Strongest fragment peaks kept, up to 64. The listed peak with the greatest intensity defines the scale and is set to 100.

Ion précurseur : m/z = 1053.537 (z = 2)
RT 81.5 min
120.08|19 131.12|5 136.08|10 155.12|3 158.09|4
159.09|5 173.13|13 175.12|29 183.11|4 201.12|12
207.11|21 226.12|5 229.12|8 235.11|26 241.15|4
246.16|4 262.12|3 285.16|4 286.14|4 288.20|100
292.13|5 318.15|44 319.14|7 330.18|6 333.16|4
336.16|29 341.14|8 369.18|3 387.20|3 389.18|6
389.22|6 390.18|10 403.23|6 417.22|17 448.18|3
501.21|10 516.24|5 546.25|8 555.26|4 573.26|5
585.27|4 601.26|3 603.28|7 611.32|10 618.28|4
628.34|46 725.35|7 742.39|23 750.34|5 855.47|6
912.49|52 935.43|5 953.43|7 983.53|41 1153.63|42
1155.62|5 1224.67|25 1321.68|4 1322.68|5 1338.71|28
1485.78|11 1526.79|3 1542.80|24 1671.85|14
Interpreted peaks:
ion	m/z
immonium F	120.08
y1-NH3	158.09
internal TV-CO	173.13
y1	175.12
internal TV-H2O	183.11
internal TV	201.12
a2	207.11
internal PQ	226.12
internal VE	229.12
b2	235.11
internal FN	262.12
internal NAV	285.16
internal VEG	286.14
y2	288.20
b3-H2O	318.15
internal FNA	333.16
b3	336.16
internal PQD	341.14
internal GFNA	390.18
y3	403.23
b4-H2O	417.22
internal EGFN	448.18
b5-H2O	546.25
b6-H2O	603.28
y5-NH3	611.32
y5	628.34
y6-NH3	725.35
y6	742.39
b7-H2O	750.34
y7	855.47
y8	912.49
b9-H2O	935.43
b9	953.43
y9	983.53
y11	1153.63
y12	1224.67
y13-NH3	1321.68
y13-NH3 isotope	1322.68
y13	1338.71
y14	1485.78
y15	1542.80
y16	1671.85
Candidates:
  SFTVEGFNAVAAGLNPQDLR (secure)
Elemental formula: C93H144N26O30 | Calculated monoisotopic mass: 2105.0542 Da | Cleavages seen: 16 of 19 | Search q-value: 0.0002 | From protein: Heat shock protein 60 (PTSG_09311, F2UM96) | Protein positions: 115-134 | Taxon: Salpingoeca rosetta | Observed mass: 2105.059 Da | Residues the ladder does not order: S1-F2, V10-A11, P16-Q17

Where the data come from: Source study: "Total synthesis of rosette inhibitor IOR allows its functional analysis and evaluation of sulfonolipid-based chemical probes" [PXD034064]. The peptides come from proteins digested with trypsin.